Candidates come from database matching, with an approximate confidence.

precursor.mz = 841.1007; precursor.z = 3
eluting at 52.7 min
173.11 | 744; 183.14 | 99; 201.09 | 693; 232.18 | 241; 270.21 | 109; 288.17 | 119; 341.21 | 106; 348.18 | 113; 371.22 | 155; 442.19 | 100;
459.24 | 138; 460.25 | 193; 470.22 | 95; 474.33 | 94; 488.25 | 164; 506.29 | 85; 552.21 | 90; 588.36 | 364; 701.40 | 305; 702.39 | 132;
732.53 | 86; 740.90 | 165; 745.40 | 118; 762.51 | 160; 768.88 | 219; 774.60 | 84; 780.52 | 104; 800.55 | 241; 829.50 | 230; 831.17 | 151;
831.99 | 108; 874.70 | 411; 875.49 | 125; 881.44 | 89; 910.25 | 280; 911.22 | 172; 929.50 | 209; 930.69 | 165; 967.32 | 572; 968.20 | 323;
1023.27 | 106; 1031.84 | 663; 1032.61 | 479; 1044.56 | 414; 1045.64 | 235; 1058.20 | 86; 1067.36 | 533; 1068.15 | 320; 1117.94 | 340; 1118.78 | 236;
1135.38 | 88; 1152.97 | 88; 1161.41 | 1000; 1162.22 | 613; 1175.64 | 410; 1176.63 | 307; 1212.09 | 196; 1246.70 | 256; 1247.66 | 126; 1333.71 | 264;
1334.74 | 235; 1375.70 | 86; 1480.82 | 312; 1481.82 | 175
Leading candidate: VTSTAENASTAIEEISKTIDEIAK
Match probability: 0.99
Mods: none | Precursor mass error: -0.2 ppm | Intensity explained: 47% | Bonds covered: 11 of 23 | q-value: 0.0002 | Protein's organism: Ruminiclostridium cellulolyticum | Measured neutral mass: 2520.280 Da
Fragment ions: 173.11: a2, 183.14: b2-H2O, 201.09: b2, 270.21: b3-H2O, 288.17: b3, 371.22: b4-H2O, 442.19: b5-H2O or y4-H2O, 459.24: y8++ or y12+++, 460.25: y4 or b5, 745.40: y13++ or y21+++, 774.60: y22+++ or b8, 780.52: y14++, 831.17: y15++, 874.70: y16++, 910.25: y17++, 967.32: y18++, 1031.84: y19++ or b20++, 1058.20: y20-H2O++, 1067.36: y20++, 1117.94: y21++ or y10, 1161.41: y22++, 1212.09: y23++, 1246.70: y11, 1247.66: y11 13C, 1375.70: y12

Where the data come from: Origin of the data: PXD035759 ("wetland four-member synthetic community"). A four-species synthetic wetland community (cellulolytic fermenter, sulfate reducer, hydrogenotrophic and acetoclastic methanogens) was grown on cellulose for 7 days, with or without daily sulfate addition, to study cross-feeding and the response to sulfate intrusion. Conditions of this sample: organism: Ruminiclostridium cellulolyticum + Desulfovibrio vulgaris + Methanospirillum hungatei + Methanosaeta concilii; strain: H10 + Hildenborough + JF-1 + GP6; material: cells (quad-culture cell pellet); medium: modified VM medium with 10 g/L cellulose. The peptides come from proteins digested with trypsin. Spectra were acquired by HCD fragmentation; the instrument was LTQ Orbitrap Elite. The fragment scans are low resolution (about ±0.5 m/z).